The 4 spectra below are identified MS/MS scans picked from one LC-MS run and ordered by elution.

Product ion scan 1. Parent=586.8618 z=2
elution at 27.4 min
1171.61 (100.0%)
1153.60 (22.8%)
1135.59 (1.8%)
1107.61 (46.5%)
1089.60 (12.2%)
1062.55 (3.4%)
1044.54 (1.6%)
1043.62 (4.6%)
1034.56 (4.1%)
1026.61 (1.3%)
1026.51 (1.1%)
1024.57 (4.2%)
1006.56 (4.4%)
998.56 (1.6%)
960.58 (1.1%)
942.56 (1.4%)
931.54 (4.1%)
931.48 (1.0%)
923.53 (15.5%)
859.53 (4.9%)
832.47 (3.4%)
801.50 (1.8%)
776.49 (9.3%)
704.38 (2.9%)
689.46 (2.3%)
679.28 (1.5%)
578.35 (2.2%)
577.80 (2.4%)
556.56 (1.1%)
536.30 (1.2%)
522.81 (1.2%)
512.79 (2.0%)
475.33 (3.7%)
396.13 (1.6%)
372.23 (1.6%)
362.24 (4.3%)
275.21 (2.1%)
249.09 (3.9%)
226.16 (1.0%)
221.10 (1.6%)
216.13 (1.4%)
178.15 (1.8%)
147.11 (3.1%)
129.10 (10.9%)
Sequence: KLVKGQFPQK - 0.90
Share of listed intensity explained: 11%
Assigned peaks: 129.10 y1-H2O; 147.11 y1; 372.23 y3; 522.81 y9 2+; 578.35 p-NH3 2+; 704.38 y6; 801.50 b7; 832.47 y7; 931.54 y8; 1026.61 b9

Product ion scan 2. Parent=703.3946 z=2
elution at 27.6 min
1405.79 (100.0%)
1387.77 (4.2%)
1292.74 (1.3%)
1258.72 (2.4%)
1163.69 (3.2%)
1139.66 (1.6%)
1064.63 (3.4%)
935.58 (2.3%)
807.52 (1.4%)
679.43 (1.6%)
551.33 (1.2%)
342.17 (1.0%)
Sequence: (+42.01)-AEVEQKKKRTF - 0.90
Share of listed intensity explained: 95%
Assigned peaks: 342.17 b3; 551.33 y4; 679.43 y5; 807.52 y6; 935.58 y7; 1064.63 y8; 1139.66 b9; 1163.69 y9; 1292.74 y10; 1405.79 p

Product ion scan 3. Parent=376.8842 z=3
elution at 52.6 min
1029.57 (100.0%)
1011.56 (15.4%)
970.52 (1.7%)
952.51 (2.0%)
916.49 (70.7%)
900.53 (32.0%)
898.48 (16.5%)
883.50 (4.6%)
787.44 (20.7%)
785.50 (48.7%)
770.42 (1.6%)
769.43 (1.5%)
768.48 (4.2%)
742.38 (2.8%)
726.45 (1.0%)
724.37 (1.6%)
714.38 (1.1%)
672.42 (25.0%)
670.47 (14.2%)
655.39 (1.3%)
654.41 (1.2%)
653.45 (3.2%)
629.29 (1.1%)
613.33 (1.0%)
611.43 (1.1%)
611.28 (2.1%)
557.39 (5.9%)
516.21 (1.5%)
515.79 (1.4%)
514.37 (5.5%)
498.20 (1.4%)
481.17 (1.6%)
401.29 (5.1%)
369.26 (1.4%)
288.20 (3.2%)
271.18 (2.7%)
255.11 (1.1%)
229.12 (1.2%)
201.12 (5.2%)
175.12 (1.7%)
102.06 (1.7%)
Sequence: VEDDRLLRL - 0.99
Share of listed intensity explained: 60%
Assigned peaks: 102.06 E immonium; 201.12 a2; 229.12 b2; 271.18 y2-NH3; 288.20 y2; 401.29 y3; 514.37 y4; 516.21 EDDR internal; 653.45 y5-NH3; 670.47 y5; 768.48 y6-NH3; 785.50 y6; 883.50 y7-NH3; 900.53 y7; 1011.56 y8-H2O; 1029.57 y8

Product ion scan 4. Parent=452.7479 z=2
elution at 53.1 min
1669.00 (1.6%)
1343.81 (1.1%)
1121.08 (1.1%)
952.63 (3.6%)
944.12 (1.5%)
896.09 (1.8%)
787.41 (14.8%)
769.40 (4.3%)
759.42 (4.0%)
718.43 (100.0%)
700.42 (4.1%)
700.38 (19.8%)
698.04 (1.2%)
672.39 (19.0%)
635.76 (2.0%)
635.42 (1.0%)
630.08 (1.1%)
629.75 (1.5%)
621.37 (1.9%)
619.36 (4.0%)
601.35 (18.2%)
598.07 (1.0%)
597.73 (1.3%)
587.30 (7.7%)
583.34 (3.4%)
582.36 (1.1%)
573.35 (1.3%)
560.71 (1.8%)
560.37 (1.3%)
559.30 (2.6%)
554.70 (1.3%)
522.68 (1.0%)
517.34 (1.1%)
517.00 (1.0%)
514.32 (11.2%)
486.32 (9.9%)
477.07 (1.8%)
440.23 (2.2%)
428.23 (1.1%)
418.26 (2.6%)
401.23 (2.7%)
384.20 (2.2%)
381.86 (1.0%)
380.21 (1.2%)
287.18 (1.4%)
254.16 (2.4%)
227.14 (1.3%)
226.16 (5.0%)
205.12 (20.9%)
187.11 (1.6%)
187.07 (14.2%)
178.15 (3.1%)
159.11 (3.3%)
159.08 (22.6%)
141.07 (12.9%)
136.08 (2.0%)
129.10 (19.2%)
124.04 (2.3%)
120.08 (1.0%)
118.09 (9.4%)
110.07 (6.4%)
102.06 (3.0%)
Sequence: GEPRFISV - 0.99
Share of listed intensity explained: 72%
Assigned peaks: 102.06 E immonium; 118.09 y1; 120.08 F immonium; 159.08 a2; 187.07 b2; 187.11 y2-H2O; 205.12 y2; 254.16 PR internal; 401.23 PRF internal; 440.23 b4; 514.32 PRFI internal; 559.30 a5; 587.30 b5; 601.35 PRFIS internal; 621.37 y5; 672.39 a6; 700.38 b6; 700.42 y6-H2O; 718.43 y6; 759.42 a7; 769.40 b7-H2O; 787.41 b7

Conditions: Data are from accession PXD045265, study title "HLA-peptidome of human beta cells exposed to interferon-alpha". The specimen is from Homo sapiens. Take into account that no protease digestion was applied to these peptides. Data acquired on Q Exactive HF.